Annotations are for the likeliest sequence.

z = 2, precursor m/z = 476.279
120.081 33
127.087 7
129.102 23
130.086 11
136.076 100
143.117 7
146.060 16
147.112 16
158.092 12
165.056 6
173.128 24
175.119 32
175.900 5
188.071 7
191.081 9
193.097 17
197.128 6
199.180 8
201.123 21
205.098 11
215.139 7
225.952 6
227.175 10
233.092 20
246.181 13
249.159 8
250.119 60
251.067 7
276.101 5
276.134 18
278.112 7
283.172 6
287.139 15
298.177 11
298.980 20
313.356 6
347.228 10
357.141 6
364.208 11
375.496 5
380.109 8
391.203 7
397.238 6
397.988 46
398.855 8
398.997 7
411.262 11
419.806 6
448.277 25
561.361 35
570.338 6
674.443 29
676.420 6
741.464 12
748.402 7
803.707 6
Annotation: y1-H2O 129.10; y1-NH3 130.09; immonium Y 136.08; y1 147.11; y2 246.18; a2 250.12; b2 278.11; y3 347.23; y4 448.28; y5 561.36; y6 674.44
Best candidate: NYLLTTVK (99%)
Calculated mass: 950.5437 Da | Matched intensity: 39% | Cleavages seen: 6 of 7 | Organism: Salpingoeca rosetta | Observed mass: 950.543 Da

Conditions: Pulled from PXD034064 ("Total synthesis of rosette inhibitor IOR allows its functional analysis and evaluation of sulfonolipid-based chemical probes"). The enzyme used for digestion was trypsin.